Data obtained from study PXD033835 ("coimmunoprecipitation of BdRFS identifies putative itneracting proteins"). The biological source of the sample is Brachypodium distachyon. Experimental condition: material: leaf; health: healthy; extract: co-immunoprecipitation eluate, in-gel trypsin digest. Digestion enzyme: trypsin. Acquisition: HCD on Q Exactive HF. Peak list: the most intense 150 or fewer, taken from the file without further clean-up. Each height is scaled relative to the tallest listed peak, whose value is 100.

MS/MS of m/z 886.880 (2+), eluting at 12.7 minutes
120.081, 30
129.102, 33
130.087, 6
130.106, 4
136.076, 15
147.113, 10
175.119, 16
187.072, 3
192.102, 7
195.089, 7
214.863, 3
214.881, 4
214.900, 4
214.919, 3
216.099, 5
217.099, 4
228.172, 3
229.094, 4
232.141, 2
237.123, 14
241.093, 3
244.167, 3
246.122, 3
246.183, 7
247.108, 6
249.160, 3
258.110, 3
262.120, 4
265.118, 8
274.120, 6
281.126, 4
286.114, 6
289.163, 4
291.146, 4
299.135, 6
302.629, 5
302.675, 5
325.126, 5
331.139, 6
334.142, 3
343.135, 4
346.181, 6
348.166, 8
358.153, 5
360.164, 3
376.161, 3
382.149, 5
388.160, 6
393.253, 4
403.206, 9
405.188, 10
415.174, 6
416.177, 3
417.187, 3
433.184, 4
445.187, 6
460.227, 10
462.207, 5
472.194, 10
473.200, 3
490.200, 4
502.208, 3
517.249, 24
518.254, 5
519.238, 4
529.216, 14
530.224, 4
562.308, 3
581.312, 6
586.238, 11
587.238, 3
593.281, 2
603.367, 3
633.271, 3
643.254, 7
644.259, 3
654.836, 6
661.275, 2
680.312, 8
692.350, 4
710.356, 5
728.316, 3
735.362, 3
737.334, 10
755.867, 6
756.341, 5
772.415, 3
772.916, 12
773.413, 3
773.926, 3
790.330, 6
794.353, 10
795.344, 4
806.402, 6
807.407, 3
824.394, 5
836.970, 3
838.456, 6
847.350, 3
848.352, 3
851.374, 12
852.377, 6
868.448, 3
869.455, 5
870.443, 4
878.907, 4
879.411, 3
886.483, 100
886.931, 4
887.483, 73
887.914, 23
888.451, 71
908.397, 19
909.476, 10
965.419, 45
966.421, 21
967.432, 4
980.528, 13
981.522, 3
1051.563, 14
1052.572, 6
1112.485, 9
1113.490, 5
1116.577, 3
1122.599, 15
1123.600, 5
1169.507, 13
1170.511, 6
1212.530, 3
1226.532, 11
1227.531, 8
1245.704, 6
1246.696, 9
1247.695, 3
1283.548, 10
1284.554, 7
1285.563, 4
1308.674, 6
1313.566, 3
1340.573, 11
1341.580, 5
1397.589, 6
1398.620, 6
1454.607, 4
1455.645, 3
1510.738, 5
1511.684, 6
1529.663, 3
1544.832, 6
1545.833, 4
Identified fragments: 175.12 y1, 232.14 y2, 289.16 y3, 346.18 y4, 403.21 y5, 460.23 y6, 517.25 y7, 680.31 y8, 737.33 y9, 794.35 y10, 851.37 y11, 908.40 y12, 965.42 y13, 1112.49 y14, 1169.51 y15, 1226.53 y16, 1283.55 y17, 1340.57 y18, 1397.59 y19, 1454.61 y20, 262.12 b3, 376.16 b5, 433.18 b6, 490.20 b7, 661.28 b10, 358.15 b5-H2O, 415.17 b6-H2O, 472.19 b7-H2O, 529.22 b8-H2O, 586.24 b9-H2O, 643.25 b10-H2O, 790.33 b11-H2O, 847.35 b12-H2O, 348.17 a5, 405.19 a6, 462.21 a7, 633.27 a10, 229.09 internal GGGG, 120.08 F immonium, 136.08 Y immonium, 416.18 b6-H2O M+1, 473.20 b7-H2O M+1, 518.25 y7 M+1, 530.22 b8-H2O M+1, 587.24 b9-H2O M+1, 644.26 b10-H2O M+1, 848.35 b12-H2O M+1, 852.38 y11 M+1, 966.42 y13 M+1, 967.43 y13 M+2, 1113.49 y14 M+1, 1170.51 y15 M+1, 1227.53 y16 M+1, 1284.55 y17 M+1, 1285.56 y17 M+2, 1341.58 y18 M+1
Best match: GGFGGGGGGGFGGGGGYGGGGGGR - 99%
Mods: none; Explained intensity: 39%; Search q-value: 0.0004; Organism: Brachypodium distachyon; Order not fixed by the main ion series: G1-F3